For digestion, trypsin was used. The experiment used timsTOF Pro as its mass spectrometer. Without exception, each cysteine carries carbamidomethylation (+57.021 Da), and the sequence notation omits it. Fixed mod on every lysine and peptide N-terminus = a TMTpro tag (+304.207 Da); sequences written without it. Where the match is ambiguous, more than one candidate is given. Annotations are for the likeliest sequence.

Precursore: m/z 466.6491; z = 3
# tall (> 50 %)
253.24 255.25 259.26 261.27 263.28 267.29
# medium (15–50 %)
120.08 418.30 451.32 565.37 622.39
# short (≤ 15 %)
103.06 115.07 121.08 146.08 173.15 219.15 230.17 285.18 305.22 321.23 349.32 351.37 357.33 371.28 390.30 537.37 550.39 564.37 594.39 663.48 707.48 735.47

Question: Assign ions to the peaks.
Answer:
451.32: y1 +K
550.39: y2 +V
663.48: y3 +L
418.30: b1 +L
565.37: b2 +F
622.39: b3 +G
735.47: b4 +L
390.30: a1
537.37: a2
594.39: a3
707.48: a4
120.08: imm(F)
305.22: cleaved tag

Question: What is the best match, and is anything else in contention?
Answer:
  LFGLLVK: secure